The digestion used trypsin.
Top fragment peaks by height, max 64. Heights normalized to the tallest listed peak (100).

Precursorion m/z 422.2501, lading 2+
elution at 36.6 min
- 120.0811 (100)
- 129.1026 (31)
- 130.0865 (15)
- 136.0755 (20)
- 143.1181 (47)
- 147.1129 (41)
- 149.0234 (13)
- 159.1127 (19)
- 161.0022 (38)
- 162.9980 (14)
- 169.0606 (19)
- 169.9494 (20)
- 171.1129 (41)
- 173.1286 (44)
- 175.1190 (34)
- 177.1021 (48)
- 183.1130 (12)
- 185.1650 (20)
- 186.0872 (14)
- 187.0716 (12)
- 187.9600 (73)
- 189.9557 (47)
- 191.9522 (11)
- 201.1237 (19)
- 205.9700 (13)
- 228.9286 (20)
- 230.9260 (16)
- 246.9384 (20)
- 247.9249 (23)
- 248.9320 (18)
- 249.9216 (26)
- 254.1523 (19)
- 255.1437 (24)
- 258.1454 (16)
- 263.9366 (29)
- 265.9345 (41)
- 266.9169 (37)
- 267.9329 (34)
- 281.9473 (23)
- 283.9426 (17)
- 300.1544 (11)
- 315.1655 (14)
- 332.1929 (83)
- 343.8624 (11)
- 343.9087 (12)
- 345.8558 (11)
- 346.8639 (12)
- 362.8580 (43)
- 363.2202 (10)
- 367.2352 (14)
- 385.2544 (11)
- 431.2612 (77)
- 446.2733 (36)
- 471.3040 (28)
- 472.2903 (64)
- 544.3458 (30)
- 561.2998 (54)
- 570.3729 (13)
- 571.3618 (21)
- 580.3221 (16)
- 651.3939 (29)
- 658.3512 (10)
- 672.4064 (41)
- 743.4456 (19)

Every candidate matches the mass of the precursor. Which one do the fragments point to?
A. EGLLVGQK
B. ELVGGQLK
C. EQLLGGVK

A
Compare the matched b and y ions: 6 for A, 1 for B and 1 for C.

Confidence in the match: confident, 98%
Fragment assignments: 147.1129 y1 | 332.1929 y3 | 431.2612 y4 | 544.3458 y5 | 187.0716 b2 | 300.1544 b3 | 129.1026 y1-H2O | 130.0865 y1-NH3 | 258.1454 y2-NH3 | 315.1655 y3-NH3 | 169.0606 b2-H2O